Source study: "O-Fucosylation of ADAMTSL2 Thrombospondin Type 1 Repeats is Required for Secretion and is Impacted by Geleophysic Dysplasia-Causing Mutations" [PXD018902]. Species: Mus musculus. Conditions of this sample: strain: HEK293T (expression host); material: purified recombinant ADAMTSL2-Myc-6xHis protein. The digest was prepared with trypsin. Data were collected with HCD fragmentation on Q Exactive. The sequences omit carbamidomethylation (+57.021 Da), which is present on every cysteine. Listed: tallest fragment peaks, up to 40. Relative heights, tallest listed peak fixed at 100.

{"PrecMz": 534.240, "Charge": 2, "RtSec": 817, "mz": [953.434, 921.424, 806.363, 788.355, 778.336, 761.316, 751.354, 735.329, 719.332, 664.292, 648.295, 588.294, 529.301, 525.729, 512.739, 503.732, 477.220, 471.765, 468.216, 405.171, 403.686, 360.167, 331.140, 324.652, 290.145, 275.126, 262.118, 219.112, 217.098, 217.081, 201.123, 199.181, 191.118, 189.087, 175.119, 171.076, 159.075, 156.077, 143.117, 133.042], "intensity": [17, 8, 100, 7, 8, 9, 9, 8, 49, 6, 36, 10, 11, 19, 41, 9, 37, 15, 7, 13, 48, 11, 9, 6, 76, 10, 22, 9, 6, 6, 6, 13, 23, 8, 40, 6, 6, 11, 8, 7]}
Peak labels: 175.119 is y1, 290.145 is y2, 405.171 is y3, 648.295 is y5, 324.652 is y5++, 719.332 is y6, 360.167 is y6++, 806.363 is y7, 403.686 is y7++, 953.434 is y8, 477.220 is y8++, 262.118 is b2, 778.336 is b7, 788.355 is y7-H2O, 468.216 is y8-H2O++, 331.140 is b3-H2O, 761.316 is b7-NH3, 525.729 is precursor-NH3++, 159.075 is int. SA
Possible sequences:
- (carb)-AFSADKDDR, probability 0.85
- something unlisted, probability 0.15
Modified residues: carbamylation on the N-terminus
Chemical formula: C43H66N14O18
Calculated monoisotopic mass: 1066.4680 Da
Explained intensity: 69%
Cleavages seen: 7 of 8
Protein match: ADAMTS-like protein 2 (Adamtsl2, Q7TSK7)
Location: 440-448
Species: Mus musculus
Observed mass: 1066.465 Da